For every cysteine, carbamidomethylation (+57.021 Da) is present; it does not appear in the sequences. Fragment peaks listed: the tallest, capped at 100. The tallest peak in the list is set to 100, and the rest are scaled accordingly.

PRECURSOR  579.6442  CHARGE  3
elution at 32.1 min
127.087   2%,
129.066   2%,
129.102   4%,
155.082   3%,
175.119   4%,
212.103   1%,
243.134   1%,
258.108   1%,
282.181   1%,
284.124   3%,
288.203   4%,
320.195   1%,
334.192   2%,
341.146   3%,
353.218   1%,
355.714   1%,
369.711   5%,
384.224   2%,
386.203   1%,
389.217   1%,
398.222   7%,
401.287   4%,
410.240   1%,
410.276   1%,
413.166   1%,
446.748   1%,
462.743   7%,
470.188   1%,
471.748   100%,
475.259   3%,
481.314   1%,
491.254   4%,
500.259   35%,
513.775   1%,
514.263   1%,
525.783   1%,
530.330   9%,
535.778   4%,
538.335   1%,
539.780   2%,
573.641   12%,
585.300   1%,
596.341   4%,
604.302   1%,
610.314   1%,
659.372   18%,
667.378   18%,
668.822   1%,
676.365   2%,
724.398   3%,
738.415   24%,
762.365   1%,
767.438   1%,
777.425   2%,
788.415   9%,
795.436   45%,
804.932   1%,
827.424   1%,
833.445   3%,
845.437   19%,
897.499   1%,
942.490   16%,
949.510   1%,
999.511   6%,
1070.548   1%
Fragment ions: internal-GP-CO (127.087), b2 (129.066), internal-GP (155.082), y1 (175.119), internal-GPG (212.103), internal-EL (243.134), b3 (258.108), internal-PLA (282.181), internal-PGE (284.124), y2 (288.203), b7^2+ (334.192), internal-GPGE (341.146), internal-PLAA (353.218), b8^2+ (369.711), b4 (386.203), b9-H2O^2+ (389.217), b9^2+ (398.222), y3 (401.287), internal-PLAAG (410.240), internal-KPLA (410.276), internal-PGEE (413.166), b10^2+ (446.748), y8-H2O^2+ (462.743), y8^2+ (471.748), b11^2+ (475.259), y9-H2O^2+ (491.254), y9^2+ (500.259), y4 (530.330), y10^2+ (535.778), b12^2+ (539.780), precursor-H2O^3+ (573.641), b6 (596.341), b13^2+ (604.302), y5 (659.372), b7 (667.378), b14^2+ (668.822), y13^2+ (676.365), b8 (738.415), a9 (767.438), b9-H2O (777.425), y6 (788.415), b9 (795.436), y15^2+ (804.932), y7-H2O (827.424), y16^2+ (833.445), y7 (845.437), y8 (942.490), b11 (949.510), y9 (999.511), y10 (1070.548)
Best hit: AGEKPLAAGPGEEELLR (confidence 99%)
Monoisotopic mass: 1735.9105 Da; Neutral mass: 1735.911 Da; Residues whose order the peaks leave open: P5-L6

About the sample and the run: Recorded for this sample: run type: standard. Precursors were fragmented using HCD. These are synthetic peptides, not a digest.